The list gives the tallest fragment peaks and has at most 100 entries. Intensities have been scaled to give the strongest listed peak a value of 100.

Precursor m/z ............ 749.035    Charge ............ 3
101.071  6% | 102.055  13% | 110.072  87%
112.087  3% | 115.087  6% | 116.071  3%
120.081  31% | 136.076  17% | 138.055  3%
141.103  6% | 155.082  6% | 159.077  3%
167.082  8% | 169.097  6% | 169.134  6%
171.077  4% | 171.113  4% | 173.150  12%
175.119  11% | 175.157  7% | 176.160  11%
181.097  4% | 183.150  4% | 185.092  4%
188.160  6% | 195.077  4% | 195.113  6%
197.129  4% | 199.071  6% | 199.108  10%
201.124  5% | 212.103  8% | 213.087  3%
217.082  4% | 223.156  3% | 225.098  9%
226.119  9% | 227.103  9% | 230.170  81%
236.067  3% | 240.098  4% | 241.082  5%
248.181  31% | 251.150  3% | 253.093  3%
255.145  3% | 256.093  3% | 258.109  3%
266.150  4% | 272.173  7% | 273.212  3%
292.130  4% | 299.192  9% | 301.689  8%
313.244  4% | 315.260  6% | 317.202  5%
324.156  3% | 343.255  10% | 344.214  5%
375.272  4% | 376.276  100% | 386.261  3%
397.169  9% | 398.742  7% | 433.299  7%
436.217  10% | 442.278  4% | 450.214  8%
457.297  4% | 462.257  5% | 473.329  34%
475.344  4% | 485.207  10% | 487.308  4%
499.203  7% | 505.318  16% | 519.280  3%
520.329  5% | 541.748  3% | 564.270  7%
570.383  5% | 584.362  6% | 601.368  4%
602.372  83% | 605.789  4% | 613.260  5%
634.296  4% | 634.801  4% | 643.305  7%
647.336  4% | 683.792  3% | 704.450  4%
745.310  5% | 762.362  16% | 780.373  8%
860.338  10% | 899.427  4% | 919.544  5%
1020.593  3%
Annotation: y1 +K(+229.16) (376.276), y2 +E (505.318), y3 +P (602.372), y3^2 (301.689), y6 +GLF (919.544), y7 +T (1020.593), b1 +(+229.16)-S(+79.97) (397.169), b4 +YGQ (745.310), b5 +D (860.338), b6^2 +H (499.203), b8^2 +LD (613.260), y2-18 (487.308), y3-18 (584.362), b2-98 (462.257), b3-98 (519.280), b4-98 (647.336), b5-98 (762.362), b6-98 (899.427), b6-98^2 (450.214), b8-98^2 (564.270), b10-98^2 (643.305), int(TG) (159.077), int(GL) (171.113), int(DT-18) (199.071), int(PE-28) (199.108), int(DT) (217.082), int(HL-28) (223.156), int(DH-28) (225.098), int(PE) (227.103), int(HL) (251.150), int(DH) (253.093), imm(Q) (101.071), imm(E) (102.055), imm(H) (110.072), imm(F) (120.081), imm(Y) (136.076), tag ion (230.170)
Rank 1: (+229.16)-S(+79.97)YGQDHLDTGLFPEK(+229.16) - secure, 99%
PTMs: a TMT 6/10/11-plex tag on the N-terminus, phosphorylation on S1 and a TMT 6/10/11-plex tag on K15; Molecular formula: C92[13C]8H152N21[15N]2O33P; Theoretical neutral mass: 2244.0870 Da; Share of listed intensity explained: 61%; Species: Homo sapiens; Neutral mass: 2244.083 Da

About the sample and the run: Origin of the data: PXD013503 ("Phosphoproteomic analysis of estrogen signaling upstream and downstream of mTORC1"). Derived from Homo sapiens. Sample conditions: strain: MCF-7; material: cells; mixed conditions: estrogen; estrogen plus rapamycin. Data were collected on Q Exactive.